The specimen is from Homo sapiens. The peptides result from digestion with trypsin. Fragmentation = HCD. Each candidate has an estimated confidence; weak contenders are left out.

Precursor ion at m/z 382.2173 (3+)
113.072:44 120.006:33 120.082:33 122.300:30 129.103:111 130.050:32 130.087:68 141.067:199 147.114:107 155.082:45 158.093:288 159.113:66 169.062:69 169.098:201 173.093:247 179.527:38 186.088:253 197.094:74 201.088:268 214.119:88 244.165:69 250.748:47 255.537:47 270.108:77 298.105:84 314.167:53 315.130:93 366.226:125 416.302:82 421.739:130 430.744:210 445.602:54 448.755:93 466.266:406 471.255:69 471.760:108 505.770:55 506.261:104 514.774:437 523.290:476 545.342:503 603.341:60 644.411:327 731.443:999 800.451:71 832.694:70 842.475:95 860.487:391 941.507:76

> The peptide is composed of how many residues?
The peptide is 10 residues long.

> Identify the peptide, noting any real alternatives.
VNAESVERIK
Match confidence: secure

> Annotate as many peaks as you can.
129.10 -> y1-H2O+; 130.09 -> y1-NH3+; 147.11 -> y1+; 158.09 -> internal NA-CO; 173.09 -> internal AE-CO; 186.09 -> internal NA; 197.09 -> b2-NH3+; 201.09 -> internal AE; 214.12 -> b2+; 315.13 -> internal NAE; 366.23 -> y6++; 416.30 -> y3+; 421.74 -> y7-H2O++; 430.74 -> y7++; 466.27 -> y8++; 514.77 -> y9-NH3++; 523.29 -> y9++; 545.34 -> y4+; 644.41 -> y5+; 731.44 -> y6+; 842.48 -> y7-H2O+; 860.49 -> y7+